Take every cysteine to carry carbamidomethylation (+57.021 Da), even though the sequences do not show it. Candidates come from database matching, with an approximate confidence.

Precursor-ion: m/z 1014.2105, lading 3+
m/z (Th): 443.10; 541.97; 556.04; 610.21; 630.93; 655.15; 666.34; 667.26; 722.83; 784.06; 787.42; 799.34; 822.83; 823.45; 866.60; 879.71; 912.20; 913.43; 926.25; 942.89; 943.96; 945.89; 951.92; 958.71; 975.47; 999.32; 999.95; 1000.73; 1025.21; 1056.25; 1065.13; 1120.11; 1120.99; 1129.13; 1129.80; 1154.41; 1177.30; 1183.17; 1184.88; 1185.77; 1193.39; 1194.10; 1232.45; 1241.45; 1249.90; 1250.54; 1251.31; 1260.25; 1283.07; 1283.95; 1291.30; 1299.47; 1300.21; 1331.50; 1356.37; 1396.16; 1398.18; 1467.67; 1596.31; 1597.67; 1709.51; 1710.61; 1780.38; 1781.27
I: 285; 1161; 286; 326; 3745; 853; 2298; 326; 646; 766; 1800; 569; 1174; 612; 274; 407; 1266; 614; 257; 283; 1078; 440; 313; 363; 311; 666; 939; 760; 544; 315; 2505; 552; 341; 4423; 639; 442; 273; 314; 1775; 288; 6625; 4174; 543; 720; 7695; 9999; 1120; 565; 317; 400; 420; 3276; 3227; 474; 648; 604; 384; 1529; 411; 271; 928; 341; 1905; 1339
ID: VDDLVLEQIEELAELAPLHNPANATGIR
Certainty: near certain, 99%
Lower-ranked matches: none
Calculated mass: 3039.5877 Da | Error: +7.2 ppm | Explained intensity: 59% | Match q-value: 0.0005 | Protein: Acetate kinase (ackA, A0A2T5IR71) | Residues: 104-131 | Taxon: Trichococcus patagoniensis | Precursor neutral mass: 3039.610 Da | Order not shown by the fragments: V1-L4, E11-L12, P17-A22, N23-R28
Interpreted peaks: b4 at 443.10 | b5 at 541.97 | y6 at 630.93 | b6 at 655.15 | y13++ at 666.34 | y14++ at 722.83 | b7 at 784.06 | y15++ at 787.42 | y16++ at 822.83 | b8 at 912.20 | y18++ at 943.96 | y19-H2O++ at 999.32 | b9 at 1025.21 | y20++ at 1065.13 | y21++ at 1129.13 | b10 at 1154.41 | y22-NH3++ or y22-H2O++ at 1184.88 | y22++ at 1193.39 | y23++ at 1250.54 | y12 at 1260.25 | y24++ at 1299.47 | y13 at 1331.50 | b13 at 1467.67 | b15 at 1709.51 | b15 isotope at 1710.61

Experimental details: Sample source (organism): Trichococcus patagoniensis. The sample: strain: DSM 18806T; material: cells; treatment: growth at 30 °C; extract: French press lysate, in-gel tryptic digest; fraction: gel slice b. Proteins were subjected to digestion with trypsin. Spectra from LTQ Orbitrap, fragmentation method CID. Fragment m/z values are accurate only to about 0.5.